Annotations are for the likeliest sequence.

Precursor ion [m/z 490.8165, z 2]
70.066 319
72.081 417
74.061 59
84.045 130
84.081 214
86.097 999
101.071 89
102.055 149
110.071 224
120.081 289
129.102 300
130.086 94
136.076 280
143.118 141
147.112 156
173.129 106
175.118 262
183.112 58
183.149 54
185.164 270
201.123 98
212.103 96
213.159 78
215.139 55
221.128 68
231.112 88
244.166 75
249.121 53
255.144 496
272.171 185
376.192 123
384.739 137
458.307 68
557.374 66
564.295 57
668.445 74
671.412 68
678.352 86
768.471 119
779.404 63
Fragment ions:
175.118  y1
458.307  y4
557.374  y5
671.412  y6
768.471  y7
384.739  y7²⁺
213.159  b2
185.164  a2
212.103  internal PN
70.066  imm(P)
72.081  imm(V)
86.097  imm(L/I)
Proposed peptide: VLPNVAVIR
Probability correct: 99%
Next best: nothing close
Error: +0.6 ppm | Cleavages seen: 5 of 8 | Organism: Nasonia vitripennis | Neutral mass: 979.618 Da | Residues whose order the peaks leave open: V1-L2, A6-I8

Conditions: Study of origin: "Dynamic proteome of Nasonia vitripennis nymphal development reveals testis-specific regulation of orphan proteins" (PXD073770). Species of origin: Nasonia vitripennis. Proteolysis was carried out with trypsin. Source instrument: Q Exactive HF.